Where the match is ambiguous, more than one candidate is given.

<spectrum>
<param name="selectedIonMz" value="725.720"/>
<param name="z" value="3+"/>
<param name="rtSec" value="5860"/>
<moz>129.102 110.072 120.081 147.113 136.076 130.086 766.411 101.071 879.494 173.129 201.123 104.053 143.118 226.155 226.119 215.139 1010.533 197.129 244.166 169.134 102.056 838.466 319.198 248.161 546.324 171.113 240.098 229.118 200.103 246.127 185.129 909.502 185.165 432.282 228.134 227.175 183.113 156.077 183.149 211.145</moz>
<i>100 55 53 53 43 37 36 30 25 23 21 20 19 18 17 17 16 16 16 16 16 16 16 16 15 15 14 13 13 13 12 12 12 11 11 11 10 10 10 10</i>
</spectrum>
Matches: {"DPKVVGELAQQMIGYNLATK": 0.99}
PTMs: none; Molecular formula: C96H159N25O30S; Theoretical neutral mass: 2174.1405 Da; Matched intensity: 52%; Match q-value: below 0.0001; From protein: Succinate--CoA ligase [GDP-forming] subunit beta, mitochondrial (Suclg2, Q9Z2I8)
Assignments: 101.07 = imm Q, 102.06 = imm E, 104.05 = imm M, 129.10 = y1-H2O+, 130.09 = y1-NH3+, 136.08 = imm Y, 147.11 = y1+, 248.16 = y2+, 319.20 = y3+, 432.28 = y4+, 546.32 = y5+, 766.41 = y7+, 838.47 = b8+, 879.49 = y8+, 909.50 = b9+, 1010.53 = y9+

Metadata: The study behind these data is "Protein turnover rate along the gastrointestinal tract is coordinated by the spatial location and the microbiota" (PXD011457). The sample was prepared from Mus musculus. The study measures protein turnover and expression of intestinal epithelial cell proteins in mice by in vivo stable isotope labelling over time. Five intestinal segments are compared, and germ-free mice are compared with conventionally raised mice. Experimental condition: fraction: SAX fraction pH 3. The sample was digested using trypsin. Fragment ions were generated by HCD.